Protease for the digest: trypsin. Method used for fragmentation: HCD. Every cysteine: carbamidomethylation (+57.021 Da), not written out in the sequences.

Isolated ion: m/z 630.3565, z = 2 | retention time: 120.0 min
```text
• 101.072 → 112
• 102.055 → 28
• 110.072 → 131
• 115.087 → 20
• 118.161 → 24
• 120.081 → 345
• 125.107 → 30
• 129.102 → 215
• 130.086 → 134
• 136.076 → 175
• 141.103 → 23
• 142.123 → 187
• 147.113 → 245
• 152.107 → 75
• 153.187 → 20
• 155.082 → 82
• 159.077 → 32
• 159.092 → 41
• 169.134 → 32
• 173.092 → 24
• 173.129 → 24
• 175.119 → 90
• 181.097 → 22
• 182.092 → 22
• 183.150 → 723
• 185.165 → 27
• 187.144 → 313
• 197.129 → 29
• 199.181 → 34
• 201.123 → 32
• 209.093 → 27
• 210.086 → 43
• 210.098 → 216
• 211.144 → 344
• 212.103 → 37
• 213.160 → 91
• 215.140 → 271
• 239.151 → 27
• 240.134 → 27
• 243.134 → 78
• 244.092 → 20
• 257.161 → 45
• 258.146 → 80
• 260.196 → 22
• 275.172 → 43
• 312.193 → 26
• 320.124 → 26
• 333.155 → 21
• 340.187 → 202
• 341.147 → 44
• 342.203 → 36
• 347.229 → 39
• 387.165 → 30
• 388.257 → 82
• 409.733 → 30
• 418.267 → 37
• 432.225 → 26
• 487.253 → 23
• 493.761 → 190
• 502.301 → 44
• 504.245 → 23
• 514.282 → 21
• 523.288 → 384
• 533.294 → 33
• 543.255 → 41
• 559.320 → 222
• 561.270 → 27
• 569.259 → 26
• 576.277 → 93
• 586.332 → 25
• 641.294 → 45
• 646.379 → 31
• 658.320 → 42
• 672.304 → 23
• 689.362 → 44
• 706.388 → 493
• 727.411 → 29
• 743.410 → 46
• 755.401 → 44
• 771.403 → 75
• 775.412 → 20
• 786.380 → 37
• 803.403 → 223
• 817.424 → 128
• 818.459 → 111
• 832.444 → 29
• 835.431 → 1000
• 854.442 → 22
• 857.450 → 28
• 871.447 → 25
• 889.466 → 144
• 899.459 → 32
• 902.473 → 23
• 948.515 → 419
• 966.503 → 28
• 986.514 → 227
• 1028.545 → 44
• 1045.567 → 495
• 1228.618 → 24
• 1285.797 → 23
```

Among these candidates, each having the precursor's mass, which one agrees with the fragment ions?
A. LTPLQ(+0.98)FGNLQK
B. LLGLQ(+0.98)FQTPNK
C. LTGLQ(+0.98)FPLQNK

Answer A: LTPLQ(+0.98)FGNLQK. Ion types: b and y; matched: 12 for A, 1 for B and 6 for C.

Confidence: 0.99
Peak labels:
Imm-Q: 101.072
Imm-F: 120.081
y1-H2O: 129.102
y1-NH3: 130.086
y1: 147.113
internal-PL-CO: 183.150
a2: 187.144
b2-H2O: 197.129
internal-PL: 211.144
b2: 215.140
internal-LQ(+0.98): 243.134
y2-H2O: 257.161
y2-NH3: 258.146
y2: 275.172
b3: 312.193
internal-PLQ(+0.98): 340.187
y3: 388.257
internal-FGNL: 432.225
internal-PLQ(+0.98)F: 487.253
y4: 502.301
y9++: 523.288
y5: 559.320
internal-PLQ(+0.98)FGN: 658.320
y6-NH3: 689.362
y6: 706.388
y7: 835.431
b8-H2O: 854.442
y8: 948.515
y9-NH3: 1028.545
y9: 1045.567